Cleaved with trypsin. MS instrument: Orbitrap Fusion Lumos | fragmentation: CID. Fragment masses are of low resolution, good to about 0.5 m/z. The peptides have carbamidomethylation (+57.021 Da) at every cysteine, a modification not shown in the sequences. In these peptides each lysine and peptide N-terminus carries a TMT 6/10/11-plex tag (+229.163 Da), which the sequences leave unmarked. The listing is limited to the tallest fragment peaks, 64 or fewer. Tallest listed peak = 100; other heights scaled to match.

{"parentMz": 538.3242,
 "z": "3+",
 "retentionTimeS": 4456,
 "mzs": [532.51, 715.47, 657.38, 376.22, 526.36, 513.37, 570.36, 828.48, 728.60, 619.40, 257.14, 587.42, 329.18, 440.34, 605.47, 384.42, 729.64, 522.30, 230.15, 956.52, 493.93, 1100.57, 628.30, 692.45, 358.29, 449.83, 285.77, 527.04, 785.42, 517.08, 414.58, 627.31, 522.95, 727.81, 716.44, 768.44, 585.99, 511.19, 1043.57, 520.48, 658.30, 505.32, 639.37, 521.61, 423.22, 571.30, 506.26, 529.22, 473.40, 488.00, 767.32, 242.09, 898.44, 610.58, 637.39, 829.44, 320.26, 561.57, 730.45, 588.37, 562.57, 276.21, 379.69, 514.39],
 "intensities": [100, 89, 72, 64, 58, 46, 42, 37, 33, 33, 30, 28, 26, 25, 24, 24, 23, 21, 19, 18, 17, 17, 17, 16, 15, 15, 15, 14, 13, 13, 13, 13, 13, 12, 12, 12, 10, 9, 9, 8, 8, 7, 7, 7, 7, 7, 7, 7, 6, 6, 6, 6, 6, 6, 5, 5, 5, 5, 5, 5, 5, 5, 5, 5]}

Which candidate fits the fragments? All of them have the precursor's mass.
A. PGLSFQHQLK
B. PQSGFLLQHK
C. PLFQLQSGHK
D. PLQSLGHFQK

The answer is PLFQLQSGHK, option C. For the b and y ions, the match counts are 4 for A, 5 for B, 18 for C and 7 for D.

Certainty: 0.99
Marked peaks: 376.22: y1; 513.37: y2; 257.14: y2^2; 570.36: y3; 285.77: y3^2; 657.38: y4; 329.18: y4^2; 785.42: y5; 898.44: y6; 449.83: y6^2; 440.34: b2; 587.42: b3; 715.47: b4; 828.48: b5; 956.52: b6; 1043.57: b7; 522.30: b7^2; 1100.57: b8; 619.40: b9^2; 639.37: y4-H2O; 768.44: y5-NH3; 384.42: y5-H2O^2; 358.29: y1-H2O or b4^2; 532.51: prec-H2O^3; 514.39: y2 M+1; 571.30: y3 M+1; 588.37: b3 M+1; 658.30: y4 M+1; 716.44: b4 M+1; 829.44: b5 M+1